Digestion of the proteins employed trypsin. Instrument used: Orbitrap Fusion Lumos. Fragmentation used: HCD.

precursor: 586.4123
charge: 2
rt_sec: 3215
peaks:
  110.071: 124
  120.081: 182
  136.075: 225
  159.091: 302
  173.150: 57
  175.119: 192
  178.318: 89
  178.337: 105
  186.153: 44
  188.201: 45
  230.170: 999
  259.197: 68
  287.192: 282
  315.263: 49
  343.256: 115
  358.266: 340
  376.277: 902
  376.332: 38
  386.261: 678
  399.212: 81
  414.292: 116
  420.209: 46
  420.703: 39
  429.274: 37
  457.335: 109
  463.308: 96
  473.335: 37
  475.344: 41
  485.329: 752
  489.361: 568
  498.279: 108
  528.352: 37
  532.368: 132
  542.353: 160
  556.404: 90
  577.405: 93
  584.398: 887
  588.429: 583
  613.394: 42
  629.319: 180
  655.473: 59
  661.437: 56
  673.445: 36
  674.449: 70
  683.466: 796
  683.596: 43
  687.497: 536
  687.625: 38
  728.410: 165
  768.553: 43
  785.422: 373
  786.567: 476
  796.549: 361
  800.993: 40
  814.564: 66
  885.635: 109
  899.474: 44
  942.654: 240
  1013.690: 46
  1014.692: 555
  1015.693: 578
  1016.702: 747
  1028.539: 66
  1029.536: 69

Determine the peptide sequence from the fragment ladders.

Precursor (2+) at m/z 586.4123: neutral mass 1170.810 Da.

With water plus a proton (19.018) as the starting point, the y ladder from the C-terminus reads:
y1 376.277: +357.259 = K(+229.16)
y2 489.361: +113.084 = L/I
y3 588.429: +99.068 = V
y4 687.497: +99.068 = V
y5 786.567: +99.070 = V
y6 885.635: +99.068 = V
MH+ minus the last y ion: 286.18 = G with the terminal +229.16

Start at 1.007 (a proton) and follow the b series from the N-terminus:
b1 287.192: +286.185 = G with the terminal +229.16
b2 386.261: +99.069 = V
b3 485.329: +99.068 = V
b4 584.398: +99.069 = V
b5 683.466: +99.068 = V
b6 796.549: +113.083 = L/I
Subtracting water and the last b ion from MH+: 357.26 = K(+229.16)

Sequence matched: [TMT6plex]-GVVVVIK[TMT6plex] (theoretical mass 1170.811 Da). Note that the steps do not separate L from I.

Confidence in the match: almost certain
Interpreted peaks:
376.277,y1
489.361,y2
588.429,y3
687.497,y4
786.567,y5
885.635,y6
287.192,b1
386.261,b2
485.329,b3
584.398,b4
683.466,b5
796.549,b6
259.197,a1
358.266,a2
457.335,a3
556.404,a4
655.473,a5
768.553,a6
577.405,precursor-H2O^2+
230.170,intact tag